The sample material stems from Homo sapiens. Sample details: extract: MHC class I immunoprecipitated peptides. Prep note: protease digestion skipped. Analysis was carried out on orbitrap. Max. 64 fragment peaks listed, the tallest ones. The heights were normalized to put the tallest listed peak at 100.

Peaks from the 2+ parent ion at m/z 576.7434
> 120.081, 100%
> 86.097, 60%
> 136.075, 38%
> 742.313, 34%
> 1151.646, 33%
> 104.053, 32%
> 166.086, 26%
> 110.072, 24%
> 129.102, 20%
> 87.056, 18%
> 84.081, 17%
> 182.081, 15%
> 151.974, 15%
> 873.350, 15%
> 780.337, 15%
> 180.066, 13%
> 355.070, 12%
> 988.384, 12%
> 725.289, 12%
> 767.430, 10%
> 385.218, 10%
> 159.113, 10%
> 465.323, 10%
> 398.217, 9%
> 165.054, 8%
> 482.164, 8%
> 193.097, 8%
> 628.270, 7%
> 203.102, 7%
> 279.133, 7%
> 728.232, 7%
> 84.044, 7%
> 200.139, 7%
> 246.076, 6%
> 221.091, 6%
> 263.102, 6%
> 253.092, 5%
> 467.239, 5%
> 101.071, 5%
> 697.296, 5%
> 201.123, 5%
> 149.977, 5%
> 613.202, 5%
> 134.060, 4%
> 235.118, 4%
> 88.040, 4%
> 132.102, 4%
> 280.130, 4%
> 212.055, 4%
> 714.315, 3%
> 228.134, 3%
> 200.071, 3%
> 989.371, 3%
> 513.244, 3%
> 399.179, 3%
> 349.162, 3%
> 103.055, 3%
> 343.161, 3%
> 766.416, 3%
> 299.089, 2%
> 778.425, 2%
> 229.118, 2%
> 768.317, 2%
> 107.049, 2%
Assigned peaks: 120.081 immonium F | 86.097 immonium L/I | 742.313 b6 | 104.053 immonium M | 166.086 y1 | 110.072 immonium H | 87.056 immonium N | 873.350 b7 | 988.384 y8-NH3 | 725.289 b6-NH3 | 398.217 b3 | 482.164 HDDN internal | 628.270 b5 | 263.102 y2-NH3 | 253.092 HD internal | 88.040 immonium D | 280.130 y2 | 714.315 a6 | 513.244 b4
Likeliest peptide: FLHDDNMNF
Confidence in the match: very strong
Modifications: none
Formula: C51H69N13O16S
Monoisotopic mass: 1151.4706 Da
Share of listed intensity explained: 51%
Bond coverage: 6 of 8
Observed mass: 1151.472 Da
Order taken from the database: F1-H3